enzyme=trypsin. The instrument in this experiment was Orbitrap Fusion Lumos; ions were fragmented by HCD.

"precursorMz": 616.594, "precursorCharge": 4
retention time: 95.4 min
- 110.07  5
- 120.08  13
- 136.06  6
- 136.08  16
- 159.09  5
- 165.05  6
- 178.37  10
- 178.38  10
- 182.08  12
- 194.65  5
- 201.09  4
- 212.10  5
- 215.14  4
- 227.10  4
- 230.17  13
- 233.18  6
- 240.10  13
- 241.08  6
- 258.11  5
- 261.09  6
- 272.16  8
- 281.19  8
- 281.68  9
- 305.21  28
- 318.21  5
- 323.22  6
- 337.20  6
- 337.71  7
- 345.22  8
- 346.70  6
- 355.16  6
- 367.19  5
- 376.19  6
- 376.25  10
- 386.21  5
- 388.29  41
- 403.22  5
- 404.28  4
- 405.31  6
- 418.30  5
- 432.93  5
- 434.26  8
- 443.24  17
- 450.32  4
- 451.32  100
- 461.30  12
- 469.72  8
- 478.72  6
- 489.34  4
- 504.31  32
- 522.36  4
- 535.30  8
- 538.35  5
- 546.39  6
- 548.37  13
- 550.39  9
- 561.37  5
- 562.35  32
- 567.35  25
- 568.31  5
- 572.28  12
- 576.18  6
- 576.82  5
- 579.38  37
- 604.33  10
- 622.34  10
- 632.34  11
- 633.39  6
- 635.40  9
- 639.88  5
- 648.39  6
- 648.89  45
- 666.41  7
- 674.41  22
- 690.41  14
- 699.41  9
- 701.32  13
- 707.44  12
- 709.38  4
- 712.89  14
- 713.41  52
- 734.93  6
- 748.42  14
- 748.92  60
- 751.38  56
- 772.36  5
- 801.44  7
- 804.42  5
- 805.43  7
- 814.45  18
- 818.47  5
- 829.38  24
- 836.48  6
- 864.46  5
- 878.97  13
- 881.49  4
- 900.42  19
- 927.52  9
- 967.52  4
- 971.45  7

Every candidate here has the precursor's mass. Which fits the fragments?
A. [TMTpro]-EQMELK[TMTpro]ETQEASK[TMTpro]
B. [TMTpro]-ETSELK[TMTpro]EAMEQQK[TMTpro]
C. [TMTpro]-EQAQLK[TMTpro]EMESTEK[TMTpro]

Candidate B.

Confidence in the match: very strong
Fragment annotation: 451.32 [y1]; 748.92 [b8²⁺]; 751.38 [b4]; 713.41 [b7²⁺]; 648.89 [b6²⁺]; 579.38 [y2]; 562.35 [y2-NH3]; 305.21 [whole tag]; 814.45 [b9²⁺]; 690.41 [y3-NH3]; 240.10 [internal EQ-H2O]; 878.97 [b10²⁺]; 707.44 [y3]; 622.34 [b3]; 604.33 [b3-H2O]; 281.68 [y2-NH3²⁺]; 434.26 [b1]; 535.30 [b2]; 836.48 [y4]; 546.39 [internal LK[TMTpro]]; 633.39 [internal K[TMTpro]EA]; 261.09 [internal ME]; 864.46 [b5]; 639.88 [b6-H2O²⁺]; 818.47 [y4-H2O]; 258.11 [internal EQ]; 561.37 [y2-H2O]; 201.09 [internal EA]; 967.52 [y5]